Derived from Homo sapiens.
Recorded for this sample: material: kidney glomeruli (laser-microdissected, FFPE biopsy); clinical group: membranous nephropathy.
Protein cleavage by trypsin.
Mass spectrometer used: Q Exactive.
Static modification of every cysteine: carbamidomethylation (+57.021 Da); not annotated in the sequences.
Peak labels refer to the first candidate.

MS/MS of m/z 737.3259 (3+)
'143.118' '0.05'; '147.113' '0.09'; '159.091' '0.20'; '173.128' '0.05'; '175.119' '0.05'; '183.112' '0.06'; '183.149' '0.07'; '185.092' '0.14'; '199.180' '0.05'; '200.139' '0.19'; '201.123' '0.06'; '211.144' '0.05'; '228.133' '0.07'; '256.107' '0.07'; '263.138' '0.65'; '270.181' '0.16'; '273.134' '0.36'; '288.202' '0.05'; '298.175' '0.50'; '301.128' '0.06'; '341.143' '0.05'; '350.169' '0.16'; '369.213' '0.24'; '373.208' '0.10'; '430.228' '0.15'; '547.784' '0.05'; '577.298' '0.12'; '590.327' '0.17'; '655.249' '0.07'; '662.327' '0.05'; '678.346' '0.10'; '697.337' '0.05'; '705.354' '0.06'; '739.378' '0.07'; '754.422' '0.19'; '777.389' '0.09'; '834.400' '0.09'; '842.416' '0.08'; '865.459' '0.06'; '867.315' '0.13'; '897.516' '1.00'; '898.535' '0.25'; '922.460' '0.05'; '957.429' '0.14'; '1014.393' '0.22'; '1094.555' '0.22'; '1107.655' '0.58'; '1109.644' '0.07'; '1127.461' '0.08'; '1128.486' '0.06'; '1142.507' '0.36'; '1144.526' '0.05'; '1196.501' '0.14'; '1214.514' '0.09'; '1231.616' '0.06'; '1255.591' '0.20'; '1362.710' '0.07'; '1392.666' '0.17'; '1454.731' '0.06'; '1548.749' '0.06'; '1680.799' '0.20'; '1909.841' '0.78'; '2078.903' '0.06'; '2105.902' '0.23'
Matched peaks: 147.113 y(1) +K, 373.208 y(3) +PE, 430.228 y(4) +G, 577.298 y(5) +F, 678.346 y(6) +T, 1142.507 y(9) +WDY, 1255.591 y(10) +L, 1392.666 y(11) +H, 1548.749 y(12) +K(+27.99), 1909.841 y(15) +DDM, 301.128 b(2) +NW, 2078.903 y(16)-NH3, 273.134 a(2), 159.091 imm W
Top candidate: NWDDMK(+27.99)HLWDYTFGPEK (90%)
PTMs: formylation on K6
Molecular formula: C102H136N24O30S
Calculated monoisotopic mass: 2208.9575 Da
Explained intensity: 27%
Backbone bonds with an ion: 10 of 16
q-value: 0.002
Organism: Homo sapiens
Neutral mass: 2208.956 Da
Residues whose order the peaks leave open: N1-W2, D3-M5, W9-Y11, P15-E16